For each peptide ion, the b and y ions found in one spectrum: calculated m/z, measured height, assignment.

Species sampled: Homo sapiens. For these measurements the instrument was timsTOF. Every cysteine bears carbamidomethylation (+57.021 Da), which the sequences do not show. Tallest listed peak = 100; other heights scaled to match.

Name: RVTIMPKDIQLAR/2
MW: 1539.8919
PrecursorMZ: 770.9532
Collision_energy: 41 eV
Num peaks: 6
600.383 100 y5
601.349 99 b5
940.557 54 y8
941.524 62 b8
1071.598 53 y9
1366.787 12 b12

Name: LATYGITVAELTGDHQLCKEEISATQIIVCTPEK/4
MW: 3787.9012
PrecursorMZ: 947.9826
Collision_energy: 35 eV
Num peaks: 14
286.176 50 b3
480.265 77 y8^2
506.261 72 b5
594.818 91 y10^2
619.345 41 b6
634.286 31 y5
733.355 89 y6
846.439 94 y7
890.498 39 b9
892.465 100 b17^2
959.523 55 y8
1087.582 21 y9
1165.570 32 b21^2
1188.629 76 y10

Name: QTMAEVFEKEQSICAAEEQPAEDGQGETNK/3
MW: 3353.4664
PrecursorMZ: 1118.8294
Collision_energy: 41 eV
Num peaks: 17
548.267 63 y5
573.257 100 y11^2
637.286 40 y12^2
660.302 39 b6
676.326 52 y6
733.348 37 y7
761.366 67 b13^2
837.366 25 y16^2
848.374 35 y8
917.381 33 y17^2
973.923 78 y18^2
1041.461 37 b18^2
1105.491 38 b19^2
1145.507 63 y11
1348.093 67 y24^2
1462.149 27 y26^2
1602.688 20 y15